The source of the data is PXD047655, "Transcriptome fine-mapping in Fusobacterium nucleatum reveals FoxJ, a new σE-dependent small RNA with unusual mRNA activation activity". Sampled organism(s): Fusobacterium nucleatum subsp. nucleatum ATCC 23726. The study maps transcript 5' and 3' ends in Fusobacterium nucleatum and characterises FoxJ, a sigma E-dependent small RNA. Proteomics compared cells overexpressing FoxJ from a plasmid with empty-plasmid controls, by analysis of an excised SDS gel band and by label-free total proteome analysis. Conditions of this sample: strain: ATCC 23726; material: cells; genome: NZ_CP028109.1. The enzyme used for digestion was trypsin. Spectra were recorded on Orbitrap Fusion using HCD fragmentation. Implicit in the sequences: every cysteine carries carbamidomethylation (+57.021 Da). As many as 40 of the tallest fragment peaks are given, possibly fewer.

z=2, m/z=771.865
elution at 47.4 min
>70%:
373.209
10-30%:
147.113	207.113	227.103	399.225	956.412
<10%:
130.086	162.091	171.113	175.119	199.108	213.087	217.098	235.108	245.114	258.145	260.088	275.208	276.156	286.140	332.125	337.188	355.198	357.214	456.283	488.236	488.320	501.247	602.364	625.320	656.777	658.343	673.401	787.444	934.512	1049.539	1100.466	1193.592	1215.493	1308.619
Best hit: FSDGSDFNANNVKK (99%)
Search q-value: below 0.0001; Source protein: Nickel ABC transporter, periplasmic nickel-binding protein (nikA, D5RAX1); Position in protein: 106-119; Protein's organism: Fusobacterium nucleatum; Neutral mass: 1541.715 Da; Order not shown by the fragments: F1-S2, G4-S5, N11-V12
Fragment ions:
130.086: y1-NH3
147.113: y1
207.113: a2
217.098: b2-H2O
235.108: b2
260.088: internal SDG
275.208: y2
332.125: b3-H2O
488.320: y4
602.364: y5
673.401: y6
787.444: y7
934.512: y8
1049.539: y9
1193.592: y11
1308.619: y12